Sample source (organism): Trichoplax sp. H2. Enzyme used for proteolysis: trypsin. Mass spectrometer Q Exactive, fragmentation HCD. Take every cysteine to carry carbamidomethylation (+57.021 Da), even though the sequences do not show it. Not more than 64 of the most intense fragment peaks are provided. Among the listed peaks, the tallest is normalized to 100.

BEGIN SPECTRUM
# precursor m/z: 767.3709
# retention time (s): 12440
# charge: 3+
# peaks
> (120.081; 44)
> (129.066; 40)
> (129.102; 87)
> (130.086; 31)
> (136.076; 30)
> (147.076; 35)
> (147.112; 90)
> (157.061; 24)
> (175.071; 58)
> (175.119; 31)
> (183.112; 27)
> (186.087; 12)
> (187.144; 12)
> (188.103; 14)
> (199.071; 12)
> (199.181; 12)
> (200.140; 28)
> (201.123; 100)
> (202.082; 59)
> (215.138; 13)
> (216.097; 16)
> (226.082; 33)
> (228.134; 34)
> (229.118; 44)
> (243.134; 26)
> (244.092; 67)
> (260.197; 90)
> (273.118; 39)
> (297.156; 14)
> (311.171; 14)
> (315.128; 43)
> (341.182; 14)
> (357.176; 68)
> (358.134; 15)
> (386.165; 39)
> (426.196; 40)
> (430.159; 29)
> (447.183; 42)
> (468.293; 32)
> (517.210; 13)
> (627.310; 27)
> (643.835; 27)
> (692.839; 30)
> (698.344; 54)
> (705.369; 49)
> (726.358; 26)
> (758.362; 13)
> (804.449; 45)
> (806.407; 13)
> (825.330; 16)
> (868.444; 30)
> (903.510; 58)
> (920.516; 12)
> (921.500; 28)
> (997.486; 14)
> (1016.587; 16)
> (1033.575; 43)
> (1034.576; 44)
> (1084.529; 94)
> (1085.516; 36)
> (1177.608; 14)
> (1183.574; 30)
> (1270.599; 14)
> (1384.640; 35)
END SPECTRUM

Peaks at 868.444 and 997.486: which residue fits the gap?
gap=129.042; residue=glutamate (E); residue mass=129.043

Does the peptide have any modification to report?
Negative.

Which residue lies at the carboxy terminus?
Lysine [K].

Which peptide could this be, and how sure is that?
SSSNALENINSVSEGIAHDDLK
Confidence: 99%
Could also be: none

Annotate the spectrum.
1084.529 [y10] | 147.112 [y1] | 260.197 [y2] | 129.102 [y1-H2O] | 357.176 [int LEN] | 244.092 [b3-H2O] | 175.071 [b2] | 698.344 [y6] | 447.183 [b5] | 273.118 [int SNA] | 147.076 [a2] | 130.086 [y1-NH3] | 868.444 [y8] | 692.839 [y13 2+] | 430.159 [b5-NH3] | 627.310 [y5] | 157.061 [b2-H2O] | 358.134 [b4-H2O] | 997.486 [y9] | 806.407 [y15 2+]

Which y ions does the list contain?
y1, y2, y5, y6, y8, y9, y10, y13 and y15.

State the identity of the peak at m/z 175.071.
The signal at m/z 175.071 is annotated b2: the first 2 residues (SS), charge 1+.